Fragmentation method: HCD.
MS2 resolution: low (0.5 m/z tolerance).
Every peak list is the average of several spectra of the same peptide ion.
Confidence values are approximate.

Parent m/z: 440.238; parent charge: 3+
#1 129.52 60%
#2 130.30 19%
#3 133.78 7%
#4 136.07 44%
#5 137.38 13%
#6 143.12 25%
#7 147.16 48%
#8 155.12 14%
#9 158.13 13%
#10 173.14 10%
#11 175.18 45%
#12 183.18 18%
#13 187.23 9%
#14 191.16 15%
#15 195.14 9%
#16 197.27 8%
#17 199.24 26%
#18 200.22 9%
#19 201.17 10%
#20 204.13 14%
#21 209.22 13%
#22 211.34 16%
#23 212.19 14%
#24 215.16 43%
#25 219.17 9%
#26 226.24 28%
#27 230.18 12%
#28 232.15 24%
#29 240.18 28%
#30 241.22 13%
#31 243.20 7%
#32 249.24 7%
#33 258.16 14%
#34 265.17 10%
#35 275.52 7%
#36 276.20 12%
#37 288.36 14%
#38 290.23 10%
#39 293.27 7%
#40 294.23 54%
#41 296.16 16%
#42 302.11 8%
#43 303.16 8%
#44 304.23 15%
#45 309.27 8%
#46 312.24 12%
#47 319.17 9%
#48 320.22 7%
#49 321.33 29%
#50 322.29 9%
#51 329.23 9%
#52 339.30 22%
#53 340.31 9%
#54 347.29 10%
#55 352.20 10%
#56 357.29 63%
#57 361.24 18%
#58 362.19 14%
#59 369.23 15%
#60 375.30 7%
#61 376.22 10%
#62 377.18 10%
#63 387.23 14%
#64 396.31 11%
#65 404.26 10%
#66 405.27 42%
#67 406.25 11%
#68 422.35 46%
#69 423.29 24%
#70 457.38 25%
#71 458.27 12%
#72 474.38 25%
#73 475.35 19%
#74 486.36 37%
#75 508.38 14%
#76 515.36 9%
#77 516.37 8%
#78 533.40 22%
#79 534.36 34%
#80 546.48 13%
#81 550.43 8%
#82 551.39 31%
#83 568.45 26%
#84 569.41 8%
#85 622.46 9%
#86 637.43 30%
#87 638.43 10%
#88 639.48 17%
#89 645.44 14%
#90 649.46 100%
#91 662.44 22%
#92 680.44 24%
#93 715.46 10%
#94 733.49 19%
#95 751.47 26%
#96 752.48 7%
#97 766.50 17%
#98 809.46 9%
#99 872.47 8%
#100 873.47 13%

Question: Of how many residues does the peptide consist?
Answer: A total of 11 residues.

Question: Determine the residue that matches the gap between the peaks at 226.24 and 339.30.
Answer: That is a gap of 113.06, so it matches leucine or isoleucine (L/I) (residue mass 113.08).

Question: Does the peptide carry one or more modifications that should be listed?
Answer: The answer is no.

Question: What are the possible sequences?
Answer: KPLTQAEQEFK - 0.99

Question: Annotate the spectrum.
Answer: y2 (294.23), y1 (147.16), b4-H2O (422.35), y3-H2O (405.27), y4-NH3 (534.36), y4 (551.39), b3-H2O (321.33), b2 (226.24), b5 (568.45), y6 (751.47), y5 (680.44), b3 (339.30), b6 (639.48), b2-NH3 (209.22), b5 M+1 (569.41), b5-H2O (550.43), y6 M+1 (752.48)

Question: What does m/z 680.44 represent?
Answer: That peak, m/z 680.44, is y5: the last 5 residues (EQEFK), charge 1+.

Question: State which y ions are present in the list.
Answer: y1, y2, y4, y5 and y6.